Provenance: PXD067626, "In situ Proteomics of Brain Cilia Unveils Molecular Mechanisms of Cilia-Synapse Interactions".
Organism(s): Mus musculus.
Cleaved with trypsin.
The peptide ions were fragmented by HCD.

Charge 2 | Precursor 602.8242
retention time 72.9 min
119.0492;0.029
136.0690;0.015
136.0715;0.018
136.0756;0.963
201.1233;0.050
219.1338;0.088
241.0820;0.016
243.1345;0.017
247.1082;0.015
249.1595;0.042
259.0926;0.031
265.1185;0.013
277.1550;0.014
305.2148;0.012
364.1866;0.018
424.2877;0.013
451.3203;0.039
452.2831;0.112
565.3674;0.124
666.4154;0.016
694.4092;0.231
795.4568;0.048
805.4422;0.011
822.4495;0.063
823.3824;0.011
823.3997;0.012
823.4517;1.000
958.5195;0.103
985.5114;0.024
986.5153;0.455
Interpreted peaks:
mz,ion
219.1338,y2 +LS
452.2831,b1 +[TMTpro]-F
565.3674,b2 +L
694.4092,b3 +E
823.4517,b4 +E
986.5153,b5 +Y
201.1233,y2-H2O
364.1866,y3-H2O
805.4422,b4-H2O
424.2877,a1
666.4154,a3
795.4568,a4
958.5195,a5
241.0820,internal EE-H2O
243.1345,internal LE
249.1595,internal YL-CO
259.0926,internal EE
277.1550,internal YL
136.0756,immonium Y
305.2148,whole tag
Hits:
  [TMTpro]-FLEEYLS: 0.98
PTMs: a TMTpro tag on the N-terminus; Chemical formula: C51[13C]7H86N8[15N]2O17; Monoisotopic mass: 1203.6348 Da; Mass error: -0.8 ppm; Bonds covered: 5 of 6; Taxon: Mus musculus; Neutral mass: 1203.634 Da